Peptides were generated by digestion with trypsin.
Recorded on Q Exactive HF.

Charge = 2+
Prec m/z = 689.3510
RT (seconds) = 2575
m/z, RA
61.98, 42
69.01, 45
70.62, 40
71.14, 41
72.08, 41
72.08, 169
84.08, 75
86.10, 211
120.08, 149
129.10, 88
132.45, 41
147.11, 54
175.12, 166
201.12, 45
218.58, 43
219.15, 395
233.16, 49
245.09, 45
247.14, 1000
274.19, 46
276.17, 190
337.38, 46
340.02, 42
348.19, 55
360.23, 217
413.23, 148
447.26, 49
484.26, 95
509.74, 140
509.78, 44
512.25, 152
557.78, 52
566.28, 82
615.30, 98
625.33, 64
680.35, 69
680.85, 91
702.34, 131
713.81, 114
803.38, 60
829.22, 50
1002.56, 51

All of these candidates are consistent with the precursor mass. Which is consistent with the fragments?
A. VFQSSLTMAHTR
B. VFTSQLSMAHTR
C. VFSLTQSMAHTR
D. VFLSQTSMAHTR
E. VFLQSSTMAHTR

VFLSQTSMAHTR, candidate D. The number of matched b and y ions is 7 for A, 9 for B, 9 for C, 12 for D and 10 for E.

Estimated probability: 99%
Interpreted peaks: 72.08 V immonium | 86.10 L/I immonium | 120.08 F immonium | 175.12 y1 | 201.12 LS internal | 219.15 a2 | 247.14 b2 | 276.17 y2 | 348.19 FLS internal | 360.23 b3 | 413.23 y3 | 447.26 b4 | 484.26 y4 | 509.74 y9++ | 566.28 y10++ | 615.30 y5 | 680.35 prec-H2O++ | 680.85 prec-H2O++ 13C | 702.34 y6 | 803.38 y7